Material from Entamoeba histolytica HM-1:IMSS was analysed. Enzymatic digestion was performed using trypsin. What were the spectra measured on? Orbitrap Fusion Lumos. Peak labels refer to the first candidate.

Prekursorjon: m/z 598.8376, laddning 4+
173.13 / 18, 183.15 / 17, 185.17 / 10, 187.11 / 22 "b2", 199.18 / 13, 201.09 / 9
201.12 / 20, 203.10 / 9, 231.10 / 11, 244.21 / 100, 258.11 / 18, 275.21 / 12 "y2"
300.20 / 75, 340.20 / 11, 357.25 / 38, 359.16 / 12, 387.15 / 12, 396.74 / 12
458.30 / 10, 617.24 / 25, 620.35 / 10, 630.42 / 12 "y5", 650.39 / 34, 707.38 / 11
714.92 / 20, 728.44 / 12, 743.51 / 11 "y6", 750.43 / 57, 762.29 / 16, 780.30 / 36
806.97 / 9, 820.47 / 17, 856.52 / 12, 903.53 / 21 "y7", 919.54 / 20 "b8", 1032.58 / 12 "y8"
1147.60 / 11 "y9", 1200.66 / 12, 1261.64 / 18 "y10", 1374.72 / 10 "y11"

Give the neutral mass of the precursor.
2391.321 Da, calculated as (m/z − 1.00728) × 4.

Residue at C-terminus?
Lysine, symbol K.

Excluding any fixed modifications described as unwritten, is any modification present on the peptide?
Yes, it carries carbamidomethylation on C14.

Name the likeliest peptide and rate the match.
1) VSLLQHQIVLNDEC[Carbamidomethyl]LELLKK (99%)

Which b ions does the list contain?
b2 and b8.

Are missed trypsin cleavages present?
Yes, 1; the enzyme did not cut after K19.

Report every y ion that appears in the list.
y2, y5, y6, y7, y8, y9, y10 and y11.

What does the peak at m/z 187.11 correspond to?
The peak at m/z 187.11 is b2: the first 2 residues (VS), charge 1+.